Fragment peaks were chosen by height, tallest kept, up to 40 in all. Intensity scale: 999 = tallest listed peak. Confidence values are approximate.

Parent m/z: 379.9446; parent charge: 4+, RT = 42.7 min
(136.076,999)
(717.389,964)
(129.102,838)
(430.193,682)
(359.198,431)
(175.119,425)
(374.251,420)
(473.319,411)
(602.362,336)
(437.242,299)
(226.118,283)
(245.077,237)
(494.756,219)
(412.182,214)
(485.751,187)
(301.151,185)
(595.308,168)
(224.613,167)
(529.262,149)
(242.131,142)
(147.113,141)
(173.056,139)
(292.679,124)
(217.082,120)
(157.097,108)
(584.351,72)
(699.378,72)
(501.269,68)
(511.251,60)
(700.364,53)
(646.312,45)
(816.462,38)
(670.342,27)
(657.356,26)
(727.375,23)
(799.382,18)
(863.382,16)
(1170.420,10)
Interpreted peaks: 147.113 = y(1), 374.251 = y(3), 473.319 = y(4), 602.362 = y(5), 717.389 = y(6), 359.198 = y(6)^2+, 816.462 = y(7), 437.242 = y(8)^2+, 494.756 = y(9)^2+, 301.151 = b(3), 430.193 = b(4), 529.262 = b(5), 129.102 = y(1)-H2O, 584.351 = y(5)-H2O, 292.679 = y(5)-H2O^2+, 699.378 = y(6)-H2O, 700.364 = y(6)-NH3, 485.751 = y(9)-H2O^2+, 412.182 = b(4)-H2O, 511.251 = b(5)-H2O, 501.269 = a(5), 157.097 = int. GV, 173.056 = int. GD
Suggested sequence: KGDEVDGVDEVAK(+27.99)K
Probability correct: 70%
Next best: none close

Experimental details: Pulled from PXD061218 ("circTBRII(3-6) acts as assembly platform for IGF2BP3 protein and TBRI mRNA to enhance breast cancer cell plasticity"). Organism(s): Homo sapiens. Sample conditions: strain: MDA-MB-231; material: cell lysate; extract: RNA pull-down with biotinylated antisense probe, on-bead tryptic digest. Proteolysis was carried out with trypsin. The instrument was Orbitrap Exploris 480, and the fragmentation method was HCD.